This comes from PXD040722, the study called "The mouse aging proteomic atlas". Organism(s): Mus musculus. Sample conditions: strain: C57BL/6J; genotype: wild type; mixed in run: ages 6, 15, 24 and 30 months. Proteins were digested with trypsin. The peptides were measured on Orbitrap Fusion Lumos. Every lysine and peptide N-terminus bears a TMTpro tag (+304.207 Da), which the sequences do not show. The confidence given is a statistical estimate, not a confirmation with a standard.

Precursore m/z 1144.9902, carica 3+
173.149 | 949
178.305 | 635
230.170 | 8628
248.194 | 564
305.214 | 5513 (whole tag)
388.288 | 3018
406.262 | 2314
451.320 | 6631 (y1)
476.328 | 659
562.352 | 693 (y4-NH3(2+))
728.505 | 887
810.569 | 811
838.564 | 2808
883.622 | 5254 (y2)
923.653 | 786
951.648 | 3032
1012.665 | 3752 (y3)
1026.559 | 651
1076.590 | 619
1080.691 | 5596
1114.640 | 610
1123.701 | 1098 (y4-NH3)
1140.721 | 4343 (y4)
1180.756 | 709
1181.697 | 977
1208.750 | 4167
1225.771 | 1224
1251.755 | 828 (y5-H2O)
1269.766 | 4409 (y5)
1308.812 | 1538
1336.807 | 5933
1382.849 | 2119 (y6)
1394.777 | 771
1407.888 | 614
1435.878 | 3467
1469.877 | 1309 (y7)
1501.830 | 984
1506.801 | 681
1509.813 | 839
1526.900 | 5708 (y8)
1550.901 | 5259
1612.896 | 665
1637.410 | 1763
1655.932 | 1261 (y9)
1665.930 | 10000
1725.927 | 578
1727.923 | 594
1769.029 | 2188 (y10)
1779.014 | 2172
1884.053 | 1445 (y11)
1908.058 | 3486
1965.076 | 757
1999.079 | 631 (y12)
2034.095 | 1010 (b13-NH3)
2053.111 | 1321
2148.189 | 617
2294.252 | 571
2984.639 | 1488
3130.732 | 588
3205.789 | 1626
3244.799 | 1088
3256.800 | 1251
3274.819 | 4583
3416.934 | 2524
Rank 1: VKLEQ[+0.9840]QVDDLEGSLEQEKK
Reliability: 0.50
Other possibilities: VKLEQQ[+0.9840]VDDLEGSLEQEKK - 0.45
The site of the modification is ambiguous.
Precursor neutral mass: 3431.949 Da